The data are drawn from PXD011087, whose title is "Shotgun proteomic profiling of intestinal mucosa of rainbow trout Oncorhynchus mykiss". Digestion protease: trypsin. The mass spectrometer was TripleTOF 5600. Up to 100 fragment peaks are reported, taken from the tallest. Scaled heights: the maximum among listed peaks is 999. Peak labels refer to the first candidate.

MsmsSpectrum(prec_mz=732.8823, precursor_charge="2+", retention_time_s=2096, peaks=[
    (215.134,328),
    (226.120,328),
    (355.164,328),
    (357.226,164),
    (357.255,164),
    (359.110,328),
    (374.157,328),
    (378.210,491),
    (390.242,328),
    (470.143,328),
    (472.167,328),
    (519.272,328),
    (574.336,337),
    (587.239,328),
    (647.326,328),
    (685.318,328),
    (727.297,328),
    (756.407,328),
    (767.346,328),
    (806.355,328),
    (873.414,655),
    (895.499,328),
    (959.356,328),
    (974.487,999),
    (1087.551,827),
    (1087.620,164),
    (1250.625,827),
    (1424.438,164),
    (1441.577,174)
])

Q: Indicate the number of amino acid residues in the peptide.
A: Residues: 12.

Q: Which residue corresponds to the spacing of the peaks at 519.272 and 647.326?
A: For a gap of 128.054, the match is glutamine (Q), with residue mass 128.059.

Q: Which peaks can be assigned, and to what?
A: y(3) at 390.242, y(4) at 519.272, y(5) at 647.326, y(7) at 873.414, y(8) at 974.487, y(9) at 1087.551, y(10) at 1250.625, b(2) at 215.134

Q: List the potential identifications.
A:
1. TLYLTPEQEKDK (firm)

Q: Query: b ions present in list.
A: b2.

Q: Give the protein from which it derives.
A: Eukaryotic peptide chain release factor subunit 1 (GSONMT00006975001, A0A060Y1Y4), residues 410 to 421; number of other genes with the same peptide: 6.

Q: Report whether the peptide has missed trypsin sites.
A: Uncut after K10; total 1.

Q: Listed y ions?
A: y3, y4, y5, y7, y8, y9 and y10.